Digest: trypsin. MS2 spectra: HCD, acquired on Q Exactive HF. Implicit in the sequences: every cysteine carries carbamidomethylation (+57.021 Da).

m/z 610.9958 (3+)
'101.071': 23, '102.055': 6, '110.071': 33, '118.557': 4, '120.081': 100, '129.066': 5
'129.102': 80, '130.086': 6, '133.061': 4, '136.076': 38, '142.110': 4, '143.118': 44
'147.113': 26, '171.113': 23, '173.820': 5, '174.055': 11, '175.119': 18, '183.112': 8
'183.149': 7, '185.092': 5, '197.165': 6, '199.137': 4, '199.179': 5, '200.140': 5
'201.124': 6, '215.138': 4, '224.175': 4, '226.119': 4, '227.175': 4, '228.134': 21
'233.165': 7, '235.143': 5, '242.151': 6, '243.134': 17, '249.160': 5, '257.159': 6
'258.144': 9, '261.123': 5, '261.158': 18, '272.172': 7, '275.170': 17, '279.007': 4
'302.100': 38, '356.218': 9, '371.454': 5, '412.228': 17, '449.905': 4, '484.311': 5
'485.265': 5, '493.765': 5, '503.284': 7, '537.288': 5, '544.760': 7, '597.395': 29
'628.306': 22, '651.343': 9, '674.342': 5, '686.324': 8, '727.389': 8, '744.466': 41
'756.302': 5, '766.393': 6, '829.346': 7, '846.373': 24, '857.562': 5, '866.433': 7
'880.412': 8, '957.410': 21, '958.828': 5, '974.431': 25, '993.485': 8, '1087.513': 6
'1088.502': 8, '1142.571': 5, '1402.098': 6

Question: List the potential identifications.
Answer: KLELLFLQW[Dioxidation]SEHQK
Chance of being right: 90%

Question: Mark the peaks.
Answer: 101.071 (Imm-Q), 102.055 (Imm-E), 110.071 (Imm-H), 120.081 (Imm-F), 129.102 (y1-H2O), 130.086 (y1-NH3), 147.113 (y1), 199.179 (internal-LL-CO), 215.138 (internal-LE-CO), 224.175 (b2-H2O), 227.175 (internal-LL), 233.165 (internal-LF-CO), 242.151 (internal-LQ), 243.134 (internal-LE), 257.159 (y2-H2O), 258.144 (y2-NH3), 261.158 (internal-LF), 275.170 (y2), 356.218 (internal-LEL), 412.228 (y3), 484.311 (b4), 503.284 (internal-ELLF), 597.395 (b5), 628.306 (y5), 674.342 (y10 2+), 744.466 (b6), 829.346 (y6-NH3), 846.373 (y6), 957.410 (y7-NH3), 974.431 (y7), 1087.513 (y8)

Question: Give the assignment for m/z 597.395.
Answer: The ion observed at m/z 597.395 is b5. It represents the first 5 residues (KLELL), charge 1+.

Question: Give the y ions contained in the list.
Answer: y1, y2, y3, y5, y6, y7, y8 and y10.

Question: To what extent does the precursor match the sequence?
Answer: Error in ppm: -1.1 (calculated m/z 610.9965).

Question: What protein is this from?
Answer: Pinin/SDK/MemA protein domain-containing protein (At1g15200, A0A654E9Y9), residues 241 to 254; the same sequence is also encoded elsewhere (other genes: 2).